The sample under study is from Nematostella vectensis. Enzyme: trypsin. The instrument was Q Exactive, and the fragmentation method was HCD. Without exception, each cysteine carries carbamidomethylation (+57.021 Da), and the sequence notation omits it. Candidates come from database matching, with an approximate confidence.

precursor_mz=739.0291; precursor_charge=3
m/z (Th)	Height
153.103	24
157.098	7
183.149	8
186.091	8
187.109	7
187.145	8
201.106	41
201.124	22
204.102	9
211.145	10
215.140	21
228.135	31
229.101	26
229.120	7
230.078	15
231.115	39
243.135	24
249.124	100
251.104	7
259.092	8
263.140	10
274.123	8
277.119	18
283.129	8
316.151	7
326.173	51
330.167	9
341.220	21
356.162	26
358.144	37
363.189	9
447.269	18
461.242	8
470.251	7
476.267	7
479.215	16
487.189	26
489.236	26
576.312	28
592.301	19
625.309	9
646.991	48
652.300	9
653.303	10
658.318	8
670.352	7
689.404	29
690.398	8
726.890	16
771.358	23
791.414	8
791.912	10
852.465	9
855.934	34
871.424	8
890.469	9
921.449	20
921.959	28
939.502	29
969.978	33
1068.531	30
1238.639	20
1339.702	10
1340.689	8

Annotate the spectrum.
249.12: a2
277.12: b2
330.17: internal IES
356.16: b3-H2O
358.14: internal PME
447.27: y4
461.24: y8-H2O²⁺
470.25: y8²⁺
487.19: internal PMEE
576.31: y5
646.99: y17³⁺
670.35: y12²⁺
689.40: y6
726.89: y13²⁺
791.41: y14²⁺
791.91: y14²⁺ iso1
852.47: y7
855.93: y15²⁺
921.45: y16²⁺
921.96: y16²⁺ iso1
939.50: y8
969.98: y17²⁺
1068.53: y9
1238.64: y11
1339.70: y12

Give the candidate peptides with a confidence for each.
- EFPMEELTGIESYLESGRK	99%